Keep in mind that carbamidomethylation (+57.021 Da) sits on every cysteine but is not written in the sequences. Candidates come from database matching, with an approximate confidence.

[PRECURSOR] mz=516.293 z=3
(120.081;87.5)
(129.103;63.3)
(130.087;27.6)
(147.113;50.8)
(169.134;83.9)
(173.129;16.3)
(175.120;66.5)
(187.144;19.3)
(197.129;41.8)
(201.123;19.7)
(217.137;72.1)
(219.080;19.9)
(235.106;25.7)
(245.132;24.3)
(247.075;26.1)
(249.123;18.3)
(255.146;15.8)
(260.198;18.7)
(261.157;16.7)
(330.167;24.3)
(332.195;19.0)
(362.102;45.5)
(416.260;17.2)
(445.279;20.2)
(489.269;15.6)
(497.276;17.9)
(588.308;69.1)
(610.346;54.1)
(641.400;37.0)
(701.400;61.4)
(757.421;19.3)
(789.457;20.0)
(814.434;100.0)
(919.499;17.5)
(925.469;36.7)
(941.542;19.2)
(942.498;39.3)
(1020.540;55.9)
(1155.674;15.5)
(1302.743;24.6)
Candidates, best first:
1) LMFTIGKDPVIANK	0.99
PTMs: none
Backbone bonds with an ion: 8 of 13
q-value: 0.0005
Observed mass: 1545.857 Da
Identified fragments: 147.11 = y1, 261.16 = y2, 332.20 = y3, 445.28 = y4, 641.40 = y6, 941.54 = y9, 1155.67 = y11, 1302.74 = y12, 245.13 = b2, 129.10 = y1-H2O, 130.09 = y1-NH3, 217.14 = a2, 120.08 = F immonium

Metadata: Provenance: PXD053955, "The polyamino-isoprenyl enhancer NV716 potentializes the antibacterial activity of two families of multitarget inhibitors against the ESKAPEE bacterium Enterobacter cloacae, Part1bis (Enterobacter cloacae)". This one is from Enterobacter cloacae. The sample: strain: ATCC 23355; material: cell lysate; extract: streptavidin enrichment of click-labelled proteins. The peptides come from proteins digested with trypsin. The mass spectrometer was Q Exactive Plus. Peaks come from MaxQuant's processed lists, in which most multiply charged fragments are given as 1+.